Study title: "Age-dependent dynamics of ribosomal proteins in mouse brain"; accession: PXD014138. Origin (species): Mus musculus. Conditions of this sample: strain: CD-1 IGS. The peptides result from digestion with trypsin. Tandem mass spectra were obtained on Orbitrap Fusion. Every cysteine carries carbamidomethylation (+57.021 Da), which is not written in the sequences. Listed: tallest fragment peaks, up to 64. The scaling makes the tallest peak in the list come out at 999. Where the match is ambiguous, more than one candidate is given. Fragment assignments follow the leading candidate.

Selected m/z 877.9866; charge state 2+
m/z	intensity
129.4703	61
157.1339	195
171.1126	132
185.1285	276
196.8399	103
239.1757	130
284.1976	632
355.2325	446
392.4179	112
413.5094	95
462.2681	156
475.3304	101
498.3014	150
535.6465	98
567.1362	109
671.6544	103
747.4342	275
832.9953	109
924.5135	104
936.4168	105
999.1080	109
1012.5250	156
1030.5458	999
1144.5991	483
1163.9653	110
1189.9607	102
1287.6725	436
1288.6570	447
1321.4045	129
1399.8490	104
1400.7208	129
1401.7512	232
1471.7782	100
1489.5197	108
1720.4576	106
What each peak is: y4 at 462.2681, y7 at 747.4342, y10 at 1030.5458, y11 at 1144.5991, y12 at 1287.6725, y13 at 1400.7208, y14 at 1471.7782, b2 at 185.1285, b3 at 284.1976, b4 at 355.2325, a2 at 157.1339, int VA at 171.1126
Assignment: AIVAIE(me)NPADVSVISSR, probability 0.90
Modified residues: methylation on E6; Elemental formula: C76H131N21O26; Calculated mass: 1753.9574 Da; Intensity explained: 59%; Bonds covered: 8 of 16; Species: Mus musculus; Neutral mass: 1753.959 Da